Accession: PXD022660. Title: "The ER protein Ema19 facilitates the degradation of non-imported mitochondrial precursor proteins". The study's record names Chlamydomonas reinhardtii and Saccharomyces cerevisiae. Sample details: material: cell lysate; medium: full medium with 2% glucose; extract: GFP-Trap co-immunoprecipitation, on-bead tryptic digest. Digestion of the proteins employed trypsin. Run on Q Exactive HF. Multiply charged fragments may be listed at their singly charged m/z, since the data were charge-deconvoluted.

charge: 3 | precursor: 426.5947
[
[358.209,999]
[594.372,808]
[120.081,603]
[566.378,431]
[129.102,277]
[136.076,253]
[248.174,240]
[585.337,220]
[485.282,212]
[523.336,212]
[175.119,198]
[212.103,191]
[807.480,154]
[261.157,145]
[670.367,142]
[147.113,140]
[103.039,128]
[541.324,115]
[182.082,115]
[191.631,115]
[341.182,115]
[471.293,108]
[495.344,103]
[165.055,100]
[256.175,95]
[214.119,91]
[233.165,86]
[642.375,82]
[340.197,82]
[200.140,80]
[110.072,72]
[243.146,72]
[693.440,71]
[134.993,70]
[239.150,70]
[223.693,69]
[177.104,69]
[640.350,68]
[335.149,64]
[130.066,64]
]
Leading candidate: VRGPLAVNIPNK
Match probability: 0.99
Could also be: none close
Modifications: none; Molecular formula: C57H100N18O15; Precursor error: +0.6 ppm; Intensity explained: 60%; Cleavages seen: 8 of 11; From protein: Ribosome biogenesis protein RLP7 (RLP7, P40693)
Peak annotations: 129.102 is y_1-18; 147.113 is y_1; 212.103 is PN internal; 214.119 is VN internal; 239.150 is b_2-17; 243.146 is y_2-18; 256.175 is b_2; 261.157 is y_2; 340.197 is y_3-18; 341.182 is y_3-17; 358.209 is y_3; 471.293 is y_4; 495.344 is a_5; 523.336 is b_5; 566.378 is a_6; 585.337 is y_5; 594.372 is b_6; 693.440 is b_7; 807.480 is b_8